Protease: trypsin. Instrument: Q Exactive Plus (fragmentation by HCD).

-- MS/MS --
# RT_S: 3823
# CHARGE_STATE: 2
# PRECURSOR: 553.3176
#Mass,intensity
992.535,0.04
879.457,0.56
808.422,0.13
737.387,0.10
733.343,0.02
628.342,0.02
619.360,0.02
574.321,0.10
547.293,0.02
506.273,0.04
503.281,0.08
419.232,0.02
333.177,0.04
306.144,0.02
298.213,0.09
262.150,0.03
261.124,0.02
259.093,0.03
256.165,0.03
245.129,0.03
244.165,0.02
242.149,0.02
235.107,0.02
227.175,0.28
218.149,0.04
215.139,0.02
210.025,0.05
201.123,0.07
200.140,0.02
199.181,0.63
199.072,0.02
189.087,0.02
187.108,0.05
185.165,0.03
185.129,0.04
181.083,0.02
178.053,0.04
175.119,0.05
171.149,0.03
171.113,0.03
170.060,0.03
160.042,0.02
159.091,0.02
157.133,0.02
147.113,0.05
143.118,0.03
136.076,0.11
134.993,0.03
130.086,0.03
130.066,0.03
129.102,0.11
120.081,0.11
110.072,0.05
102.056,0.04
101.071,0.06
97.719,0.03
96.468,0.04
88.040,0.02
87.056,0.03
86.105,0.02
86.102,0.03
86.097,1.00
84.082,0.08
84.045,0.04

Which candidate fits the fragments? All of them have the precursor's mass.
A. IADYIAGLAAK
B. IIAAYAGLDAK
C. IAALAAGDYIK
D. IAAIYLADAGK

The answer is B. Matched b and y fragment ions: 4 for A, 11 for B, 5 for C and 6 for D.

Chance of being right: 99%
Annotated peaks:
| m/z | ion |
|---|---|
| 147.113 | y(1) |
| 218.149 | y(2) |
| 333.177 | y(3) |
| 503.281 | y(5) |
| 574.321 | y(6) |
| 737.387 | y(7) |
| 808.422 | y(8) |
| 879.457 | y(9) |
| 992.535 | y(10) |
| 227.175 | b(2) |
| 298.213 | b(3) |
| 129.102 | y(1)-H2O |
| 130.086 | y(1)-NH3 |
| 200.140 | y(2)-H2O |
| 201.123 | y(2)-NH3 |
| 199.181 | a(2) |
| 143.118 | internal GL-CO |
| 157.133 | internal IA-CO |
| 171.113 | internal GL |
| 185.129 | internal IA |
| 235.107 | internal AY |
| 242.149 | internal AGL |
| 256.165 | internal IAA |
| 306.144 | internal AAY |
| 419.232 | internal IAAY |
| 84.082 | imm K-NH3 |
| 86.097 | imm L/I |
| 88.040 | imm D |
| 136.076 | imm Y |